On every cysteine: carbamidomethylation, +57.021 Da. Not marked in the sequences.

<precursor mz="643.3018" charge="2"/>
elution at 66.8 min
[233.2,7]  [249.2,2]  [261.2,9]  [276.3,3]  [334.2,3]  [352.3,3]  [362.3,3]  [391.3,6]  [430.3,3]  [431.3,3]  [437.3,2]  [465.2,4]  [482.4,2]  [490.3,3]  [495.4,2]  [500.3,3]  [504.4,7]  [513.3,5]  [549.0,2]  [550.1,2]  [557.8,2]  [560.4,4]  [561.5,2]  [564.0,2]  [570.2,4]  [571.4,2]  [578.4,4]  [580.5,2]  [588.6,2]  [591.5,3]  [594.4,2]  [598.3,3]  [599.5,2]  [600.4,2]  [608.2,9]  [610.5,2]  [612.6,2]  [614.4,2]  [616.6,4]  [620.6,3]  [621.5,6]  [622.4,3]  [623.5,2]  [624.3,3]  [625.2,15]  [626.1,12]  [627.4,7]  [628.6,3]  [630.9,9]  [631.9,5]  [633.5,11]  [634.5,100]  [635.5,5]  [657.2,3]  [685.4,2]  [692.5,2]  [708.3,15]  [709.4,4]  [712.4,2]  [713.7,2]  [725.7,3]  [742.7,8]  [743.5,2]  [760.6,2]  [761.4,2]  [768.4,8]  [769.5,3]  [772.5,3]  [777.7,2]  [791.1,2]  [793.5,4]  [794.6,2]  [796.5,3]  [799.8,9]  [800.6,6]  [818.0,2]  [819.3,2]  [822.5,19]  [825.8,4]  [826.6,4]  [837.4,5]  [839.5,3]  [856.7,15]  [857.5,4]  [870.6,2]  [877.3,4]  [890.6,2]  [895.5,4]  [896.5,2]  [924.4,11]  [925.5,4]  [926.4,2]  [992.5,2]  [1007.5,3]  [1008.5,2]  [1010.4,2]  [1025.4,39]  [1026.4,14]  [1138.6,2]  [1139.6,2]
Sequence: FLTSESMVDEK, probability 99%
PTMs: none | Theoretical neutral mass: 1284.5908 Da | Precursor mass error: -1.3 ppm | Share of listed intensity explained: 45% | Backbone bonds with an ion: 7 of 10 | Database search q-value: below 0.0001 | Observed mass: 1284.589 Da
Peak identities:
233.2 a2
261.2 b2
276.3 y2
334.2 a3
362.3 b3
391.3 y3
490.3 y4
560.4 b5-H2O
561.5 b5-H2O isotope
578.4 b5
634.5 p-H2O++
708.3 y6
709.4 y6 isotope
796.5 b7
819.3 y7-H2O
837.4 y7
895.5 b8
896.5 b8 isotope
924.4 y8
925.5 y8 isotope
992.5 b9-H2O
1007.5 y9-H2O
1010.4 b9
1025.4 y9
1026.4 y9 isotope

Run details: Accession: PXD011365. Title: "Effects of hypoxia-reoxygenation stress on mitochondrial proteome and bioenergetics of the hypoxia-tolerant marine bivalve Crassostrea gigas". Sampled organism(s): Magallana gigas. Sample details: material: gill mitochondria; extract: phosphoprotein-enriched mitochondrial proteins. Digest: trypsin. Dissociation method: CID. Low-resolution MS/MS; allow 0.5 m/z on fragment masses.